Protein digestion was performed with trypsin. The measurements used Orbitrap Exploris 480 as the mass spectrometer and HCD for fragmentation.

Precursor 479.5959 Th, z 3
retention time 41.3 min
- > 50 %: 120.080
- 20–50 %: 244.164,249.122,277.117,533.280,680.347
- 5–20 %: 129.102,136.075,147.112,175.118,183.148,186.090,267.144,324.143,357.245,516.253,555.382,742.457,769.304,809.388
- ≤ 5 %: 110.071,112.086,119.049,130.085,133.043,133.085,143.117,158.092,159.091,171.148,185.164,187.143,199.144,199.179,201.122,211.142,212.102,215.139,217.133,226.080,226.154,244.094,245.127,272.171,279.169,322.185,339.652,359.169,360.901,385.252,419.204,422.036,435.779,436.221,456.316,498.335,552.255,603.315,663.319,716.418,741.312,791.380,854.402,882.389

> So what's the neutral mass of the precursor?
1435.766 Da, the result of (m/z minus 1.00728) times 3.

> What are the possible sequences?
WHLDC[+57.0215]GLVVIPK 99%

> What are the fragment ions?
y2 244.164
y1-H2O 129.102
b6 769.304
y1 147.112
b2 324.143
y5 555.382
y3 357.245
imm(H) 110.071
y4 456.316
y2-H2O 226.154
imm(W) 159.091
b7 882.389
imm(C(cam)) 133.043
y1-NH3 130.085
a6 741.312
b4 552.255